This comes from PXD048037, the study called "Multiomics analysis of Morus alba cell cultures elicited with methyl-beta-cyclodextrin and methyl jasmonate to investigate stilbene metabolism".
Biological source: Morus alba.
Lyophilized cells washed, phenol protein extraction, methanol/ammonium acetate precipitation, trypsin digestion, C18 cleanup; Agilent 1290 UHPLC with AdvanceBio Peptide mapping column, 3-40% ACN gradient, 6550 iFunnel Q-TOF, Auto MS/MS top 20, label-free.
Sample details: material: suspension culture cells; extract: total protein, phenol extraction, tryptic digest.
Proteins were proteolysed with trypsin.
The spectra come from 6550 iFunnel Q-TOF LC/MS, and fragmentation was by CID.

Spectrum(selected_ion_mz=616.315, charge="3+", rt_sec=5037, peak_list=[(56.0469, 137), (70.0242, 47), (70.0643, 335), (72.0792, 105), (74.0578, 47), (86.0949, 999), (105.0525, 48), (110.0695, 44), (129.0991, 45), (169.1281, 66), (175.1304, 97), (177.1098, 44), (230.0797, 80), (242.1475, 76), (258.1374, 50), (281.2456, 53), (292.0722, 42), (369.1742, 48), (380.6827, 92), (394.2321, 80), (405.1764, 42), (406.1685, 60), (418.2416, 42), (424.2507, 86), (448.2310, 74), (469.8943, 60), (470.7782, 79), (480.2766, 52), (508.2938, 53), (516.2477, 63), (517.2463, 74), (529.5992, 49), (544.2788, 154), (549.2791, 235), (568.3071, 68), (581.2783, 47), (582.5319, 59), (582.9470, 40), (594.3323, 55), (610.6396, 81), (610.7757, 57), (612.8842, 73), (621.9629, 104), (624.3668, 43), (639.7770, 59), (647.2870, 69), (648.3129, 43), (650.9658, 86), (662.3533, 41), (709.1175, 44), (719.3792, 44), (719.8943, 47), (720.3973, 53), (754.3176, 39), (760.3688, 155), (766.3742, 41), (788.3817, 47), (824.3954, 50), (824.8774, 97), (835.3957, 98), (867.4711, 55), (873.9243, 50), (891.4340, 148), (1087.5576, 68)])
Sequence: IEIC[Carbamidomethyl]MLPVGDGITLC[Carbamidomethyl]R [99%]
Mods: carbamidomethylation on C4 and carbamidomethylation on C15; Formula: C78H135N21O24S3; Monoisotopic mass: 1845.9151 Da; Bonds covered: 8 of 15; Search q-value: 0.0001; From protein: Caffeoyl-CoA O-methyltransferase (L484_027504, W9S8U4); Neutral mass: 1845.923 Da; Order taken from the database: I1-C4, P7-V8, G9-D10, L14-R16
Fragment assignments:
- 448.2310: y3+
- 549.2791: y4+
- 662.3533: y5+
- 719.3792: y6+
- 891.4340: y8+
- 1087.5576: y10+
- 544.2788: y10++
- 516.2477: b4+
- 647.2870: b5+
- 760.3688: b6+
- 610.6396: precursor-NH3+++
- 369.1742: internal PVGD
- 70.0643: imm P
- 72.0792: imm V
- 86.0949: imm L/I